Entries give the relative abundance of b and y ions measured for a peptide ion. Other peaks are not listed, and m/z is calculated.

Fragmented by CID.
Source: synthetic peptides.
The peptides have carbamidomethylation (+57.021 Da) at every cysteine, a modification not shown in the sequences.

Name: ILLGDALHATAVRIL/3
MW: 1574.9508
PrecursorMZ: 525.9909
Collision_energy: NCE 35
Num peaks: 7
227.175 9 b2
340.259 1 b3
590.346 2 y11 2+
618.857 12 y12 2+
666.393 3 b13 2+
675.399 100 y13 2+
731.941 4 y14 2+

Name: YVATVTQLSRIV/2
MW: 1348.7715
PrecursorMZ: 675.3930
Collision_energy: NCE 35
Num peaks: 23
231.170 8 y2
263.139 4 b2
334.176 2 b3
387.271 11 y3
435.224 2 b4
474.303 13 y4
534.292 6 b5
544.327 2 y10 2+
560.311 100 b10 2+
587.388 7 y5
593.861 4 y11 2+
616.854 96 b11 2+
635.340 2 b6
715.446 5 y6
763.398 2 b7
816.494 20 y7
876.483 7 b8
915.562 4 y8
963.515 5 b9
1016.610 5 y9
1087.647 7 y10
1119.616 62 b10
1232.700 2 b11

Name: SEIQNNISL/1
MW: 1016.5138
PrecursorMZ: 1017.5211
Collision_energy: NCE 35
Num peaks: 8
458.225 1 b4
560.304 3 y5
572.267 4 b5
686.310 12 b6
688.362 9 y6
799.394 100 b7
801.446 10 y7
886.427 21 b8

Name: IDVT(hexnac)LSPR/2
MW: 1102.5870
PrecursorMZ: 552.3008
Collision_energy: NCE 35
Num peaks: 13
175.119 2 y1
229.118 46 b2
272.172 30 y2
328.187 39 b3
359.204 100 y3
438.245 43 y6 2+
472.288 57 y4
632.314 13 b4
745.398 13 b5
776.415 46 y5
832.430 4 b6
875.483 62 y6
990.510 7 y7

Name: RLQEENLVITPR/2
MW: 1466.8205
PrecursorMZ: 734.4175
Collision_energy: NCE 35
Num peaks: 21
272.172 25 y2
373.219 20 y3
398.251 10 b3
442.235 20 b7 2+
486.303 20 y4
527.294 65 b4
585.372 20 y5
598.835 5 b10 2+
656.336 60 b5
698.456 25 y6
770.379 35 b6
812.499 80 y7
883.463 55 b7
941.541 90 y8
982.532 100 b8
1070.584 20 y9
1095.616 85 b9
1196.663 80 b10
1198.643 30 y10
1293.716 10 b11
1311.727 65 y11

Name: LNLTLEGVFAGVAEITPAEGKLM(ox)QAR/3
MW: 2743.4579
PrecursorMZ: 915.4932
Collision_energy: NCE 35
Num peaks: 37
341.218 4 b3
381.718 1 y6 2+
442.266 3 b4
510.269 2 y9 2+
555.350 5 b5
558.795 7 y10 2+
609.319 4 y11 2+
684.393 6 b6
730.382 5 y13 2+
741.414 3 b7
762.429 2 y6
765.901 11 y14 2+
815.435 12 y15 2+
819.451 3 y7
840.483 20 b8
843.946 61 y16 2+
879.464 32 y17 2+
948.493 2 y8
952.999 78 y18 2+
987.551 5 b9
1002.533 22 y19 2+
1031.043 100 y20 2+
1056.073 1 b21 2+
1058.588 10 b10
1095.565 89 y21 2+
1112.615 2 b22 2+
1115.609 3 b11
1116.583 6 y10
1152.107 44 y22 2+
1186.133 2 b23 2+
1202.631 58 y23 2+
1214.678 4 b12
1217.631 2 y11
1250.162 3 b24 2+
1259.173 24 y24 2+
1285.715 4 b13
1330.715 2 y12

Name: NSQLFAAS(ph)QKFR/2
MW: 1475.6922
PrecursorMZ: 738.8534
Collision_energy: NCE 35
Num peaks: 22
322.187 9 y2
330.141 12 b3
443.225 12 b4
444.210 4 y7 2+
450.282 7 y3
517.745 2 y8 2+
574.287 5 y9 2+
578.341 17 y4
590.293 8 b5
638.316 5 y10 2+
651.798 2 b11 2+
661.330 7 b6
681.832 100 y11 2+
745.339 2 y5
816.376 8 y6
887.414 14 y7
1027.424 1 b9
1034.482 15 y8
1147.566 7 y9
1155.519 1 b10
1275.625 1 y10
1302.588 2 b11

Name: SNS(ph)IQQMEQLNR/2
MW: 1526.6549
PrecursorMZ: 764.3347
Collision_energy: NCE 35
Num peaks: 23
289.162 21 y2
369.081 3 b3
402.246 36 y3
459.727 2 y7 2+
482.165 2 b4
523.756 7 y8 2+
530.305 74 y4
580.298 7 y9 2+
610.223 17 b5
659.347 80 y5
663.797 11 y10 2+
720.819 14 y11 2+
738.282 23 b6
790.388 72 y6
869.322 7 b7
918.446 69 y7
998.365 10 b8
1046.505 100 y8
1126.423 6 b9
1159.589 12 y9
1239.508 8 b10
1326.587 5 y10
1353.550 12 b11

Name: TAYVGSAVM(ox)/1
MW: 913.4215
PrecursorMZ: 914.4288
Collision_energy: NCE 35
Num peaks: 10
265.122 2 y2
336.155 5 b3
423.191 8 y4
435.224 2 b4
480.212 26 y5
492.245 3 b5
579.277 53 b6
650.314 56 b7
742.344 49 y7
749.383 100 b8

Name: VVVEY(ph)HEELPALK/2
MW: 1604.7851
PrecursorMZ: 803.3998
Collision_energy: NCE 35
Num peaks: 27
260.197 5 y2
298.213 3 b3
331.234 6 y3
400.232 2 y7 2+
427.255 5 b4
428.287 62 y4
468.697 2 b7 2+
468.761 3 y8 2+
533.218 4 b8 2+
541.371 26 y5
590.276 17 y9 2+
638.286 13 b10 2+
654.797 22 y10 2+
670.285 21 b5
673.805 9 b11 2+
704.331 100 y11 2+
730.347 10 b12 2+
753.866 31 y12 2+
936.386 35 b7
1065.429 26 b8
1178.513 80 b9
1179.545 40 y9
1275.566 3 b10
1308.587 9 y10
1346.603 13 b11
1407.656 10 y11
1459.687 14 b12

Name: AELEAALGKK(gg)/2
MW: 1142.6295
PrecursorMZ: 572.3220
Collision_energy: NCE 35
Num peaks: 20
201.087 9 b2
261.156 21 y1
314.171 16 b3
389.251 12 y2
415.740 1 y7 2+
442.248 4 b9 2+
443.214 15 b4
446.272 100 y3
472.282 21 y8 2+
514.251 43 b5
536.803 6 y9 2+
559.356 51 y4
585.288 18 b6
630.393 45 y5
698.372 41 b7
701.430 40 y6
755.393 9 b8
830.473 20 y7
883.488 11 b9
943.557 8 y8

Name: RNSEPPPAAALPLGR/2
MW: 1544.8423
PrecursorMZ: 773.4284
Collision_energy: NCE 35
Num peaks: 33
271.151 1 b2
358.183 8 b3
389.696 1 b7 2+
425.214 7 b8 2+
433.266 2 y9 2+
442.277 10 y4
460.733 7 b9 2+
487.226 50 b4
496.251 4 b10 2+
530.319 6 y11 2+
552.793 5 b11 2+
555.361 4 y5
584.279 2 b5
594.840 1 y12 2+
601.320 4 b12 2+
626.398 5 y6
638.356 2 y13 2+
657.862 2 b13 2+
681.331 4 b6
686.373 3 b14 2+
695.378 2 y14 2+
697.436 4 y7
849.421 5 b8
865.525 4 y9
920.458 3 b9
962.578 4 y10
991.496 7 b10
1059.631 100 y11
1104.580 19 b11
1188.674 3 y12
1275.706 3 y13
1371.738 4 b14
1389.749 5 y14